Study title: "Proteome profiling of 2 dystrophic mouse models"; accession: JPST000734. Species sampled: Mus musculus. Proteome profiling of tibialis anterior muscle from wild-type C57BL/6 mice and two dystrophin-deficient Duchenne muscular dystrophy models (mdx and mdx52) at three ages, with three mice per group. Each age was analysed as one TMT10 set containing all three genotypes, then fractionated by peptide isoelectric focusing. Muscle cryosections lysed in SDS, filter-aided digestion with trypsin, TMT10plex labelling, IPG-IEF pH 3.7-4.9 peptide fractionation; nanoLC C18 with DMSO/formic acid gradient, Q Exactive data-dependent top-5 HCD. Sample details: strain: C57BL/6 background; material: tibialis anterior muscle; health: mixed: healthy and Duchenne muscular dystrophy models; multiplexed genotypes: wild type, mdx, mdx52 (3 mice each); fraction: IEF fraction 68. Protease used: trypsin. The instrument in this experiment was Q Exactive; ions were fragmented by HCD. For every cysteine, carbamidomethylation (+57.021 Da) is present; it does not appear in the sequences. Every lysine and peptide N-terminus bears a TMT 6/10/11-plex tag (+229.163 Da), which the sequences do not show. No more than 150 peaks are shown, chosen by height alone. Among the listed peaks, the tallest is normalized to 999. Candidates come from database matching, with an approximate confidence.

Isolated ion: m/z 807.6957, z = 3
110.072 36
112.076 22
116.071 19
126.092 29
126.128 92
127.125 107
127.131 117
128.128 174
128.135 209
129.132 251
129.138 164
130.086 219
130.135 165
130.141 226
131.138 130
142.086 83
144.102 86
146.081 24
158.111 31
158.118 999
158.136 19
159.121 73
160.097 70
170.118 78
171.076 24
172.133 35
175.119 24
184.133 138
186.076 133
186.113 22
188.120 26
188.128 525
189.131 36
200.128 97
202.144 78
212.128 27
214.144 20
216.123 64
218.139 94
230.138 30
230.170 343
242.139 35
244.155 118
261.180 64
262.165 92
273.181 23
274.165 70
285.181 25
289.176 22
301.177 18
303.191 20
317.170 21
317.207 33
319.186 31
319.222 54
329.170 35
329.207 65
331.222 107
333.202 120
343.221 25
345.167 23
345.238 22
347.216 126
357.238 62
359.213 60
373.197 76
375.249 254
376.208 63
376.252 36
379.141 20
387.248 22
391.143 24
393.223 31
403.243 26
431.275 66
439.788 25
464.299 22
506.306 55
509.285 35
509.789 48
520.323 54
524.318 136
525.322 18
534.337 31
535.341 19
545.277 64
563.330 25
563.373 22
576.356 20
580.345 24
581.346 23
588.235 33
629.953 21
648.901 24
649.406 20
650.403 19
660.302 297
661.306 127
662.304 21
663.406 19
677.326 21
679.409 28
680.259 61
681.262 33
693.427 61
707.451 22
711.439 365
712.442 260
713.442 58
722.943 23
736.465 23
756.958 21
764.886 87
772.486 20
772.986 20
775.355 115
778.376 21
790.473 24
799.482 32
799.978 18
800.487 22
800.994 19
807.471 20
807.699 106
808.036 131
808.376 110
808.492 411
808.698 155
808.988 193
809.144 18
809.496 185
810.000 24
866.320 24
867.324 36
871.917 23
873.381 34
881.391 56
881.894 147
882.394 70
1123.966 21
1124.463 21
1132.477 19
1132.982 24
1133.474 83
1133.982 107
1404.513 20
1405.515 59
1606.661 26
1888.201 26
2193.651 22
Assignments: 175.12 y1 +R, 680.26 y5, 866.32 y7 +GE, 1404.51 y12, 881.39 y13(2+) +K, 359.21 b1 +E, 545.28 b3 +GE, 660.30 b4 +D, 509.29 b5(2+) +K, 778.38 b10(2+), 1123.97 b16(2+), 331.22 a1, 807.70 precursor(3+), 110.07 H immonium, 230.17 whole tag, 126.13 reporter, 127.13 reporter, 127.13 reporter, 128.13 reporter, 128.14 reporter, 129.13 reporter, 129.14 reporter, 130.14 reporter, 130.14 reporter, 131.14 reporter, 661.31 b4 iso1, 662.30 b4 iso2, 681.26 y5 iso1, 808.04 precursor(3+) iso1, 808.38 precursor(3+) iso2, 1124.46 b16(2+) iso1
Proposed peptides: {"EGEDKPCSGHGECQCGR": "probable, 90%"}
PTMs: only the fixed ones | Elemental formula: C89[13C]8H155N29[15N]2O35S3 | Theoretical neutral mass: 2420.0673 Da | Precursor mass error: -0.8 ppm | Protein match: Integrin beta-4 (Itgb4, A2A863) | Organism: Mus musculus | Measured neutral mass: 2420.065 Da | Order not fixed by the main ion series: G2-E3, P6-H10, G11-E12, C13-G16